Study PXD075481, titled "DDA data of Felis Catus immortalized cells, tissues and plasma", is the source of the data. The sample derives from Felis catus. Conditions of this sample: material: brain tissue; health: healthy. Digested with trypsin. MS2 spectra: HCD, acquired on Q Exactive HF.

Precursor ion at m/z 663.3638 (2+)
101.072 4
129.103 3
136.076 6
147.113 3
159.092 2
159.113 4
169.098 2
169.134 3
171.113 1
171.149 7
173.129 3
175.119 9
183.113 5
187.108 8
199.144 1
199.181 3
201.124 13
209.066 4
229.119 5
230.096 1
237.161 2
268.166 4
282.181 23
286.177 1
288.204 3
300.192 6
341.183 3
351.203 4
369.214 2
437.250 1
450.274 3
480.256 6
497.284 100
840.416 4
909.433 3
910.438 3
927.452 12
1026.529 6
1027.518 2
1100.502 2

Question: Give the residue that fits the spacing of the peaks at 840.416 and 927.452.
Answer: With a residue mass of 87.032, serine (S) matches the gap of 87.036.

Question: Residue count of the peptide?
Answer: Residue count: 12.

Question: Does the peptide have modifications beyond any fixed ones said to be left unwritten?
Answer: The answer is no.

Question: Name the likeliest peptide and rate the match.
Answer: LSVVSVEDPPQR
Certainty: almost certain
Competing matches: none in contention

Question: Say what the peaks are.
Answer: y1 = 175.119, y4 = 497.284, y7 = 840.416, y8 = 927.452, y9 = 1026.529, b2 = 201.124, b3 = 300.192, y4-NH3 = 480.256, b2-H2O = 183.113, b3-H2O = 282.181, a2 = 173.129, internal SV-CO = 159.113, internal SV-H2O = 169.098, internal VV-CO = 171.149, internal SV = 187.108, internal VV = 199.144, internal VE = 229.119, internal SVV-H2O = 268.166, internal SVV = 286.177, imm. Q = 101.072

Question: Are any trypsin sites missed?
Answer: Missed cleavages: none.

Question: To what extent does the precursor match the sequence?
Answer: Calc. m/z 663.3566, error +10.8 ppm.

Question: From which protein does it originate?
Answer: Electron transfer flavoprotein subunit beta (Etfb, M3VZA6), residues 222 to 233.

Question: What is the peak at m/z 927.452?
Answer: At m/z 927.452: y8, corresponding to the last 8 residues (SVEDPPQR), charge 1+.